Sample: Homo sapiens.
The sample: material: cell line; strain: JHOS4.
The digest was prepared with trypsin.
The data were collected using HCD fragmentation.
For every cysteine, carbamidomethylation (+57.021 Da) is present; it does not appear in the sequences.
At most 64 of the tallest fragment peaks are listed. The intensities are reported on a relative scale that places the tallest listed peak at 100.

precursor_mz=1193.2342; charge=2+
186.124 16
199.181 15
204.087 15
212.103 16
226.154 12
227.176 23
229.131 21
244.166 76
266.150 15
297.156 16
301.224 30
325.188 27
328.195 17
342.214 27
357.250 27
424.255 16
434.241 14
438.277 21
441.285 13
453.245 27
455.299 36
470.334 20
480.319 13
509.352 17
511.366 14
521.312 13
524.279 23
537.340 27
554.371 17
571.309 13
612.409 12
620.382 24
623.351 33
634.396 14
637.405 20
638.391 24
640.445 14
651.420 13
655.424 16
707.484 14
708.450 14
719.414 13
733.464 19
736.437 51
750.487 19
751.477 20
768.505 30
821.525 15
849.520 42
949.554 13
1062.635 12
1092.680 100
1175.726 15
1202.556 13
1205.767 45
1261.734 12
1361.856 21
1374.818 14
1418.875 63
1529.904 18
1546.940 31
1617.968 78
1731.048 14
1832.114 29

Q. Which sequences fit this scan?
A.
1. LLGK[Carbamyl]VTIAQGGVLPNIQAVLLPK | 0.90
2. [Carbamyl]-LLGKVTIAQGGVLPNIQAVLLPK | 0.05
Same sequence; the site is what is uncertain.

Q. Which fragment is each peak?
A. 1092.680 -> y10, 1617.968 -> b16, 244.166 -> y2, 1418.875 -> y14, 1205.767 -> y11, 455.299 -> b4, 623.351 -> PNIQAV internal, 1546.940 -> y15, 768.505 -> b7, 1832.114 -> y18, 357.250 -> y3, 453.245 -> PNIQ internal, 342.214 -> LGK[Carbamyl] internal, 537.340 -> b5-NH3, 325.188 -> LPN internal, 638.391 -> b6-NH3, 227.176 -> b2, 438.277 -> b4-NH3, 229.131 -> GK[Carbamyl] internal, 1361.856 -> y13, 470.334 -> y4, 751.477 -> b7-NH3, 637.405 -> b6-H2O, 750.487 -> b7-H2O, 1529.904 -> y15-NH3, 554.371 -> b5, 424.255 -> VLPN internal, 655.424 -> b6, 212.103 -> PN internal, 821.525 -> b8-H2O, 199.181 -> a2, 1731.048 -> y17, 640.445 -> y6, 441.285 -> LGK[Carbamyl]V internal, 226.154 -> y2-H2O

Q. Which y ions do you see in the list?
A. y2, y3, y4, y6, y10, y11, y13, y14, y15, y17 and y18.

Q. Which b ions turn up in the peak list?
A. b2, b4, b5, b6, b7 and b16.

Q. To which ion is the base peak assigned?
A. Assignment for m/z 1092.680: y10, i.e. the last 10 residues (PNIQAVLLPK), charge 1+.